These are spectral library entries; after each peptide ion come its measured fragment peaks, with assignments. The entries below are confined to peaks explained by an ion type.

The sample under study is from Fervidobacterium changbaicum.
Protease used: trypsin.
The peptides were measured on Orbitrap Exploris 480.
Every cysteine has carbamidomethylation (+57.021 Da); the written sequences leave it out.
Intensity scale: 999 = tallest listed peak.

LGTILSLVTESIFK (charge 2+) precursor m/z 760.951
120.081=387 imm F,
254.151=488 b3-H2O,
272.160=659 b3,
294.182=231 y2,
357.251=205 a4,
367.232=294 b4-H2O,
385.243=216 b4,
494.296=172 y4,
724.392=305 y6,
823.456=408 y7,
936.536=332 y8,
1023.576=999 y9,
1136.654=662 y10
Confidence in the match: confident, 99%

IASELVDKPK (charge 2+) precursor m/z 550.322
129.102=393 y1-H2O,
157.133=927 a2,
159.076=109 AS internal,
185.128=815 b2,
189.086=147 SE-CO internal,
217.082=285 SE internal,
226.154=99 y2-H2O,
244.130=211 DK internal,
244.165=362 y2,
270.108=94 ASE-H2O internal,
272.160=112 b3,
288.120=95 ASE internal,
328.188=71 LVD internal,
330.166=372 SEL internal,
343.197=69 VDK internal,
372.261=340 y3,
383.191=84 b4-H2O,
401.199=205 b4,
429.235=91 SELV internal,
458.260=199 y8++,
487.287=271 y4,
493.780=208 y9++,
541.810=81 p-NH3++,
586.355=477 y5,
699.440=531 y6,
828.483=209 y7,
915.514=999 y8,
986.551=544 y9
Confidence in the match: confident, 99%

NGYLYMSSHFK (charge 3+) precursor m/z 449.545
120.081=660 imm F,
129.102=665 y1-H2O,
130.086=89 y1-NH3,
136.075=999 imm Y,
144.077=97 a2,
147.112=144 y1,
277.153=79 y2-NH3,
294.181=106 y2,
335.135=89 b3,
605.302=360 y5,
736.341=264 y6,
899.398=206 y7
Confidence in the match: confident, 99%